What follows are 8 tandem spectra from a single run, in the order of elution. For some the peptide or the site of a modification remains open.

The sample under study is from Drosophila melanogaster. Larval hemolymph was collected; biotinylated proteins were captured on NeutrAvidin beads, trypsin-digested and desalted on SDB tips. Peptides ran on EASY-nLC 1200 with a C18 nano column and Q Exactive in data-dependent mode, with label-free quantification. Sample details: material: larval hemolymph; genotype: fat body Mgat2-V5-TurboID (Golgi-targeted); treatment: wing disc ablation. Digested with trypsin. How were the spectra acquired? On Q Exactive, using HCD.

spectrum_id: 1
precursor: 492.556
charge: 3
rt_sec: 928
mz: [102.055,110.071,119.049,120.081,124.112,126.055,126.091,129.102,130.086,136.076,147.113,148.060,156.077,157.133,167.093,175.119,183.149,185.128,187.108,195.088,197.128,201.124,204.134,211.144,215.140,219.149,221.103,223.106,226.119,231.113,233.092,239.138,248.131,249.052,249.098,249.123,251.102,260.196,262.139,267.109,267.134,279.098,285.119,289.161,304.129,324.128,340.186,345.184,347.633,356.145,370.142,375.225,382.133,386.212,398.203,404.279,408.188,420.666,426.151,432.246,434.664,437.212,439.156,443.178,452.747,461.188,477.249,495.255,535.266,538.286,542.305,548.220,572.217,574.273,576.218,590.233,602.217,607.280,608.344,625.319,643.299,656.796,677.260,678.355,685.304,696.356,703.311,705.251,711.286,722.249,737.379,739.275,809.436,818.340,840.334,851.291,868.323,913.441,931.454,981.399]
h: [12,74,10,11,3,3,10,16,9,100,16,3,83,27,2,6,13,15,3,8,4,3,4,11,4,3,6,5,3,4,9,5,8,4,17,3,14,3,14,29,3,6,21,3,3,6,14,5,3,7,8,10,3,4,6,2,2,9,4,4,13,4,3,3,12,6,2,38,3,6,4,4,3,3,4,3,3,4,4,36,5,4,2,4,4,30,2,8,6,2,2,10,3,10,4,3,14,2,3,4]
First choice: YDEHGHEIPLEH (prob. 99%)
Mods: none
Formula: C65H90N18O22
Calculated mass: 1474.6477 Da
Cleavages seen: 10 of 11
From protein: Larval serum protein 2 (Lsp2, Q24388)
Fragment matches:
- 156.077: y1
- 285.119: y2
- 398.203: y3
- 495.255: y4
- 248.131: y4 2+
- 608.344: y5
- 737.379: y6
- 931.454: y8
- 656.796: y11 2+
- 279.098: b2
- 602.217: b5
- 739.275: b6
- 370.142: b6 2+
- 868.323: b7
- 434.664: b7 2+
- 981.399: b8
- 267.109: y2-H2O
- 477.249: y4-H2O
- 913.441: y8-H2O
- 251.102: a2
- 711.286: a6
- 167.093: int(HG-CO)
- 183.149: int(IP-CO)
- 195.088: int(HG)
- 211.144: int(IP)
- 324.128: int(EHG)
- 340.186: int(EIP)
- 382.133: int(DEH)
- 437.212: int(GHEI)
- 439.156: int(DEHG)
- 461.188: int(EHGH)
- 102.055: immonium E
- 110.071: immonium H
- 136.076: immonium Y

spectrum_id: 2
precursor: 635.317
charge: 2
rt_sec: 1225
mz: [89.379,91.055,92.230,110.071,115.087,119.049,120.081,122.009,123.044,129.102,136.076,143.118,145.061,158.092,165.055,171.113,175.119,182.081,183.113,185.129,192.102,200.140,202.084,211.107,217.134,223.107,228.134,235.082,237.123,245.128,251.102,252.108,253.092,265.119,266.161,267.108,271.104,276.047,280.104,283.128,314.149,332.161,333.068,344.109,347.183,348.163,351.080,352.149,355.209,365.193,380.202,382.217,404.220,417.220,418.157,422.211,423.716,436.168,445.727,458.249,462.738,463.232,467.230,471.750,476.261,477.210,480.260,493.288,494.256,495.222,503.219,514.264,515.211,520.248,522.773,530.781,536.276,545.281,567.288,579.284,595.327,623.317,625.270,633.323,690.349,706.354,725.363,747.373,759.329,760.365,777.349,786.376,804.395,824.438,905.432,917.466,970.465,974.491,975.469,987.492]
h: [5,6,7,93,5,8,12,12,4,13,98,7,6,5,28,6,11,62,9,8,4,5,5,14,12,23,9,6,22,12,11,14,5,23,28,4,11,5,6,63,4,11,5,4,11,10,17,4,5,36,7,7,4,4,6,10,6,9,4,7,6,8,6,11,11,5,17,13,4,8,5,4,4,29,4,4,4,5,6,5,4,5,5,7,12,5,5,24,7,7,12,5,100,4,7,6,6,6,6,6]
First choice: LNHKPFSYTY (prob. 99%)
Mods: none
Formula: C61H84N14O16
Calculated mass: 1268.6190 Da
Cleavages seen: 6 of 9
From protein: Larval serum protein 1 alpha chain (Lsp1alpha, P11995)
Fragment matches:
- 182.081: y1
- 283.128: y2
- 777.349: y6
- 905.432: y7
- 228.134: b2
- 365.193: b3
- 493.288: b4
- 824.438: b7
- 494.256: b8 2+
- 265.119: y2-H2O
- 515.211: y4-H2O
- 759.329: y6-H2O
- 211.107: b2-NH3
- 347.183: b3-H2O
- 348.163: b3-NH3
- 476.261: b4-NH3
- 200.140: a2
- 217.134: int(PF-CO)
- 223.107: int(SY-CO)
- 245.128: int(PF)
- 251.102: int(SY)
- 252.108: int(NH)
- 266.161: int(HK)
- 314.149: int(PFS-H2O)
- 332.161: int(PFS)
- 352.149: int(SYT)
- 380.202: int(NHK)
- 495.222: int(PFSY)
- 110.071: immonium H
- 120.081: immonium F
- 136.076: immonium Y

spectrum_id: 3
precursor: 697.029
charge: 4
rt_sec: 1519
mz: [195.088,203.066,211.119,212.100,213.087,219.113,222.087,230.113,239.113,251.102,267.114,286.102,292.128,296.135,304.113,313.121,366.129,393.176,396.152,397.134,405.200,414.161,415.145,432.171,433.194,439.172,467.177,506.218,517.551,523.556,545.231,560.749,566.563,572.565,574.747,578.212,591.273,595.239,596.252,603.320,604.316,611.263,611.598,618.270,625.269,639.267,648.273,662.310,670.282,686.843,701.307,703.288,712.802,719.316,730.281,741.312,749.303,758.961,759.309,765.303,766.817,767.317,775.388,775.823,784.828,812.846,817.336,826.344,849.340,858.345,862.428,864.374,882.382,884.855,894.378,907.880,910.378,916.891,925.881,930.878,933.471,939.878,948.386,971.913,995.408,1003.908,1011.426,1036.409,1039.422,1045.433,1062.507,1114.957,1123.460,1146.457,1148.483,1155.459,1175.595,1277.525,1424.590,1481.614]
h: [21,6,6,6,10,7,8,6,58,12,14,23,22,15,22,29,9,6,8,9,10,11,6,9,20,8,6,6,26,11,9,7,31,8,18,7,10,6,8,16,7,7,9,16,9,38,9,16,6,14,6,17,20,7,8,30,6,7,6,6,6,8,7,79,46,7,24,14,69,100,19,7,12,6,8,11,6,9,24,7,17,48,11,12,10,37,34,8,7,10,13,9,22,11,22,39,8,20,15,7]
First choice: THGHGQTYEHEFGSM(ox)YQTSDYMY (prob. 99%)
Mods: oxidation on M15
Formula: C121H161N31O42S2
Calculated mass: 2784.0857 Da
Cleavages seen: 18 of 22
From protein: Larval serum protein 1 alpha chain (Lsp1alpha, P11995)
Fragment matches:
- 313.121: y2
- 239.113: b2
- 296.135: b3
- 433.194: b4
- 618.270: b6
- 719.316: b7
- 882.382: b8
- 1011.426: b9
- 506.218: b9 2+
- 1148.483: b10
- 574.747: b10 2+
- 1277.525: b11
- 639.267: b11 2+
- 1424.590: b12
- 712.802: b12 2+
- 1481.614: b13
- 741.312: b13 2+
- 784.828: b14 2+
- 523.556: b14 3+
- 858.345: b15 2+
- 572.565: b15 3+
- 939.878: b16 2+
- 1003.908: b17 2+
- 703.288: b18 3+
- 1155.459: b20 2+
- 701.307: b7-H2O
- 864.374: b8-H2O
- 775.823: b14-H2O 2+
- 849.340: b15-H2O 2+
- 930.878: b16-H2O 2+
- 1045.433: b18-H2O 2+
- 1146.457: b20-H2O 2+
- 211.119: a2
- 405.200: a4
- 195.088: int(HG)
- 203.066: int(SD)
- 230.113: int(QT)
- 286.102: int(TSD-H2O)
- 292.128: int(YQ)
- 304.113: int(TSD)
- 366.129: int(SDY)
- 393.176: int(QTY)
- 396.152: int(EHE)
- 432.171: int(QTSD)
- 467.177: int(TSDY)

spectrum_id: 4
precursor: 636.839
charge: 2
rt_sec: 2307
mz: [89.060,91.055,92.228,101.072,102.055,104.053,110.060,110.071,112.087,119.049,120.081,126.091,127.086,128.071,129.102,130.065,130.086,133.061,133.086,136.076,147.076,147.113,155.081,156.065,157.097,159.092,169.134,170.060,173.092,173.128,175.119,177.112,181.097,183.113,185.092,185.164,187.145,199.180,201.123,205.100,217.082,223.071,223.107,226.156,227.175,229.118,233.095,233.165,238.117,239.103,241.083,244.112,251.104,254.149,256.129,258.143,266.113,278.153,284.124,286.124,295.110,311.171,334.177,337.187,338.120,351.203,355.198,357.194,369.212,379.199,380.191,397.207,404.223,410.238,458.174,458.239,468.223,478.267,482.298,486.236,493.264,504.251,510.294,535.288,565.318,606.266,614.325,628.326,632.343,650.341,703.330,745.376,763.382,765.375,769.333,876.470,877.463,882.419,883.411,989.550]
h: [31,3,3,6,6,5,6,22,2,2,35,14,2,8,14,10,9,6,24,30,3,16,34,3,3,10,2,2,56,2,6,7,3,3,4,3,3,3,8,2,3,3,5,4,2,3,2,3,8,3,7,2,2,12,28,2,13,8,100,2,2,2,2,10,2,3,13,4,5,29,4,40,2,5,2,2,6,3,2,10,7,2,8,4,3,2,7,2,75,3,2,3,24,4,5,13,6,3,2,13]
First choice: (+26)-EQLLMPGVTMK (prob. 90%)
Mods: an acetaldehyde adduct on the N-terminus
Calculated mass: 1271.6618 Da
Cleavages seen: 10 of 10
From protein: Larval serum protein 1 beta chain (Lsp1beta, P11996)
Fragment matches:
- 147.113: y1
- 278.153: y2
- 379.199: y3
- 478.267: y4
- 535.288: y5
- 632.343: y6
- 763.382: y7
- 876.470: y8
- 989.550: y9
- 156.065: b1
- 284.124: b2
- 397.207: b3
- 510.294: b4
- 129.102: y1-H2O
- 130.086: y1-NH3
- 745.376: y7-H2O
- 266.113: b2-H2O
- 493.264: b4-NH3
- 128.071: a1
- 256.129: a2
- 369.212: a3
- 482.298: a4
- 628.326: prec-NH3 2+
- 127.086: int(PG-CO)
- 155.081: int(PG)
- 157.097: int(GV)
- 173.128: int(VT-CO)
- 183.113: int(VT-H2O)
- 199.180: int(LL-CO)
- 201.123: int(VT)
- 205.100: int(TM-CO)
- 227.175: int(LL)
- 233.095: int(TM)
- 254.149: int(PGV)
- 258.143: int(GVT)
- 286.124: int(MPG)
- 355.198: int(PGVT)
- 486.236: int(PGVTM)
- 101.072: immonium Q
- 102.055: immonium E
- 104.053: immonium M

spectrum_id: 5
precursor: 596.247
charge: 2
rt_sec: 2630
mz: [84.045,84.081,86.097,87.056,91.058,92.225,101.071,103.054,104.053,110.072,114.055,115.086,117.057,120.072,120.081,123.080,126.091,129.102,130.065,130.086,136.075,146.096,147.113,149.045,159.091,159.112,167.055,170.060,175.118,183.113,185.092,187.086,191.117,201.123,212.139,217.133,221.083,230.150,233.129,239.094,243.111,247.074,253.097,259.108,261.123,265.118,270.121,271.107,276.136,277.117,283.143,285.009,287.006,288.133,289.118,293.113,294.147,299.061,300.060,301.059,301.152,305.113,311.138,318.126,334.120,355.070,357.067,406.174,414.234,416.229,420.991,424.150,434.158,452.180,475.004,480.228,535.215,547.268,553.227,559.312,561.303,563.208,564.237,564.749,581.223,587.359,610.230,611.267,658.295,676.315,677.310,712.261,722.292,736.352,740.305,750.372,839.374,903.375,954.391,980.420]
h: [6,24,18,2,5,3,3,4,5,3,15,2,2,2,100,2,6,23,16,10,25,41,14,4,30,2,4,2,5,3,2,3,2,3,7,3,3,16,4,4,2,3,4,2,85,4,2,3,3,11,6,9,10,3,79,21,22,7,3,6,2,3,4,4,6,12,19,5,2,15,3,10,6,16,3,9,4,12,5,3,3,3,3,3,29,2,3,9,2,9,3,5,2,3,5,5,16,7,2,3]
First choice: (+26)-FDYEMWM(ox)K (prob. 90%)
Mods: an acetaldehyde adduct on the N-terminus and oxidation on M7
Calculated mass: 1190.4777 Da
Cleavages seen: 6 of 7
Fragment matches:
- 147.113: y1
- 294.147: y2
- 480.228: y3
- 611.267: y4
- 740.305: y5
- 903.375: y6
- 289.118: b2
- 452.180: b3
- 581.223: b4
- 712.261: b5
- 129.102: y1-H2O
- 130.086: y1-NH3
- 230.150: y2-CH4SO
- 276.136: y2-H2O
- 277.117: y2-NH3
- 416.229: y3-CH4SO
- 547.268: y4-CH4SO
- 676.315: y5-CH4SO
- 722.292: y5-H2O
- 839.374: y6-CH4SO
- 271.107: b2-H2O
- 563.208: b4-H2O
- 146.096: a1
- 261.123: a2
- 553.227: a4
- 265.118: int(YE-CO)
- 293.113: int(YE)
- 318.126: int(MW)
- 334.120: int(WM(ox))
- 424.150: int(YEM)
- 610.230: int(YEMW)
- 84.045: immonium E-H2O
- 84.081: immonium K-NH3
- 104.053: immonium M
- 120.081: immonium F
- 136.075: immonium Y
- 159.091: immonium W

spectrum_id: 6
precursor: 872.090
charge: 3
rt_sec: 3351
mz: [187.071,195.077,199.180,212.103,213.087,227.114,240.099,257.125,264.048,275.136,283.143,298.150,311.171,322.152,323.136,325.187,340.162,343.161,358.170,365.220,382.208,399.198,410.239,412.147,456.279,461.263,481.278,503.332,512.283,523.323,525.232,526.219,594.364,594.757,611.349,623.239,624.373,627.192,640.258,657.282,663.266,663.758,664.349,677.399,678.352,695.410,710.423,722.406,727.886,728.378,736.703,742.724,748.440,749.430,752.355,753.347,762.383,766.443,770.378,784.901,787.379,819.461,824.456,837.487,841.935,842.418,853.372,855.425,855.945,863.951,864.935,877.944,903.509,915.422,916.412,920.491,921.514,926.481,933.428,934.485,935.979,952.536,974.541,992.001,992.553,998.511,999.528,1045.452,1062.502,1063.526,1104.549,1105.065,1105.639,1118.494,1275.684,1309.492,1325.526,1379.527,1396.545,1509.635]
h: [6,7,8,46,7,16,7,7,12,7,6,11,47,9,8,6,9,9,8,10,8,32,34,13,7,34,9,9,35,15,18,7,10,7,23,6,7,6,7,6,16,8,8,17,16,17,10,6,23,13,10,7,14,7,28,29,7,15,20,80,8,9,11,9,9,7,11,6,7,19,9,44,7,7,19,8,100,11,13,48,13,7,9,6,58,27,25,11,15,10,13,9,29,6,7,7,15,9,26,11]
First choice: EEGNLNLYEC[+45.9877]GGALIAPNVVLTAAH (prob. 90%)
From protein: Phenoloxidase-activating factor 2 (Sph35, Q86PE8)
Fragment matches:
- 227.114: y2
- 298.150: y3
- 399.198: y4
- 512.283: y5
- 611.349: y6
- 710.423: y7
- 824.456: y8
- 921.514: y9
- 461.263: y9 2+
- 992.553: y10
- 1105.639: y11
- 657.282: b6
- 770.378: b7
- 933.428: b8
- 1325.526: b12
- 1396.545: b13
- 1509.635: b14
- 903.509: y9-H2O
- 974.541: y10-H2O
- 412.147: b4-H2O
- 525.232: b5-H2O
- 526.219: b5-NH3
- 640.258: b6-NH3
- 752.355: b7-H2O
- 753.347: b7-NH3
- 915.422: b8-H2O
- 916.412: b8-NH3
- 1045.452: b9-NH3
- 1379.527: b13-NH3
- 264.048: int(C[+45.9877]GG)
- 311.171: int(PNV)
- 382.208: int(APNV)
- 410.239: int(PNVV)
- 523.323: int(PNVVL)
- 624.373: int(PNVVLT)

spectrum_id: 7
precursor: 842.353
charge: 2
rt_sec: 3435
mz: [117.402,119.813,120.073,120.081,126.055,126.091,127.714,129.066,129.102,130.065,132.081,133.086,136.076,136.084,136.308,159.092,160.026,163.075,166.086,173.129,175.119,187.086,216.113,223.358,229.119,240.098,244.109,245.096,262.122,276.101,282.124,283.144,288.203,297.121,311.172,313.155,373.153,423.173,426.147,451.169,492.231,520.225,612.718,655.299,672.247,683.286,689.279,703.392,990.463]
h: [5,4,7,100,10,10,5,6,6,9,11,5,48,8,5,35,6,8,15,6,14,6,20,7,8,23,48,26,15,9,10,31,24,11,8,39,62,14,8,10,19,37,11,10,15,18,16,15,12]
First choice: GWEQGMPM(ox)QFYFF (prob. 60%)
Fragment matches:
- 166.086: y1
- 313.155: y2
- 244.109: b2
- 373.153: b3
- 689.279: b6
- 672.247: b6-NH3
- 216.113: a2
- 245.096: int(PM(ox))
- 276.101: int(M(ox)Q)
- 423.173: int(M(ox)QF)
- 520.225: int(PM(ox)QF)
- 683.286: int(PM(ox)QFY)
- 120.081: immonium F
- 136.076: immonium Y
- 159.092: immonium W

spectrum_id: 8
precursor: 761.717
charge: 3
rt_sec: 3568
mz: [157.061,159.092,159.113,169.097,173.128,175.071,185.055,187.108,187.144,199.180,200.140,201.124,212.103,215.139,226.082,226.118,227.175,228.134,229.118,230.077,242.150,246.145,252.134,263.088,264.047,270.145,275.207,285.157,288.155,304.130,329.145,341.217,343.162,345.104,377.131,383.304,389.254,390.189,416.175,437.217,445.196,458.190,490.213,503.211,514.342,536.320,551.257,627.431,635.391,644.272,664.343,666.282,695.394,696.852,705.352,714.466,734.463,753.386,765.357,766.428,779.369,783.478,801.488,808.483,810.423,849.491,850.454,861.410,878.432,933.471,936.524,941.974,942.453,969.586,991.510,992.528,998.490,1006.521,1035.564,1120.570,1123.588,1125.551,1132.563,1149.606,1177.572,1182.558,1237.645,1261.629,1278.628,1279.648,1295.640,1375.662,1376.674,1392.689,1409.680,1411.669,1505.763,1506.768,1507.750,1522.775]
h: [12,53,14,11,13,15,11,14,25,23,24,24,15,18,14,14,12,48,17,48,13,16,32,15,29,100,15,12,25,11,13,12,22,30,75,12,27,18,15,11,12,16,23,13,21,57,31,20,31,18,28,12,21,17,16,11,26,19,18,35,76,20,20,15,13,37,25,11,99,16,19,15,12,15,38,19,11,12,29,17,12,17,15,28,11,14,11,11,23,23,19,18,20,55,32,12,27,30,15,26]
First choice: SSILNC[+45.9877]LLNENWDVVFNKK at M+1 (prob. 90%)
From protein: Apolipophorins (apolpp, Q9V496)
Fragment matches:
- 275.207: y2
- 389.254: y3
- 536.320: y4
- 635.391: y5
- 734.463: y6
- 849.491: y7
- 1035.564: y8
- 1149.606: y9
- 1278.628: y10
- 1392.689: y11
- 696.852: y11 2+
- 1505.763: y12
- 753.386: y12 2+
- 175.071: b2
- 288.155: b3
- 1132.563: y9-NH3
- 1261.629: y10-NH3
- 1375.662: y11-NH3
- 157.061: b2-H2O
- 270.145: b3-H2O
- 341.217: int(ILN)
- 377.131: int(LNC[+45.9877])
- 490.213: int(ILNC[+45.9877])
- 159.092: immonium W
- 1376.674: y11-NH3 iso1
- 1506.768: y12 iso1